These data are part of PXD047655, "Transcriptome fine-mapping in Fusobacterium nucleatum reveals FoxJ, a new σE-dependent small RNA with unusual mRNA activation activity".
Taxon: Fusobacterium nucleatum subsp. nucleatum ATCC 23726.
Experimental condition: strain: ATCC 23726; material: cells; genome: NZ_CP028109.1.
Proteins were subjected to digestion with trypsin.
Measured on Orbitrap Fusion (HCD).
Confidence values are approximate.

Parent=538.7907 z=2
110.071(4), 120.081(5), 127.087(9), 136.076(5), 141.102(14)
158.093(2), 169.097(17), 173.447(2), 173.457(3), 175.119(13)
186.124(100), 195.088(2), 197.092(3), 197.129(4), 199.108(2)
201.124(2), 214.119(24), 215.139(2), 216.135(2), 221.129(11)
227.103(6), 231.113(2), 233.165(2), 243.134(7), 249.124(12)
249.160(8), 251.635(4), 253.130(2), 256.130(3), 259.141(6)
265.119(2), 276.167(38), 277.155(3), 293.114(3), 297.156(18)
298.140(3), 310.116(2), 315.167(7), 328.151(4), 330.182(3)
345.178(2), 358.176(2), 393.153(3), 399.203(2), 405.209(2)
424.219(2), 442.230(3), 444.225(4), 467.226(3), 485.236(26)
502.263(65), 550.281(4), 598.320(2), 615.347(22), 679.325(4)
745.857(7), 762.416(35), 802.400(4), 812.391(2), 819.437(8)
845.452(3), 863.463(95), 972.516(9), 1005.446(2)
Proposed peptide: NVTFIPETR - 0.99
Mods: none; Formula: C48H77N13O15; Explained intensity: 77%; Cleavages seen: 7 of 8; From protein: Phosphoglycerate kinase (pgk, Q8RFN7); Position in protein: 87-95; Taxon: Fusobacterium nucleatum; Neutral mass: 1075.567 Da; Residues the ladder does not order: N1-V2
Ion assignments:
120.081,imm. F
158.093,y1-NH3
175.119,y1
186.124,a2
197.092,b2-NH3
199.108,internal PE-CO
201.124,internal VT
214.119,b2
221.129,internal TF-CO
227.103,internal PE
231.113,internal TF-H2O
249.124,internal TF
251.635,y4++
259.141,y2-NH3
276.167,y2
297.156,b3-H2O
298.140,b3-NH3
315.167,b3
328.151,internal PET
405.209,y3
444.225,b4-H2O
485.236,y4-NH3
502.263,y4
598.320,y5-NH3
615.347,y5
762.416,y6
845.452,y7-H2O
863.463,y7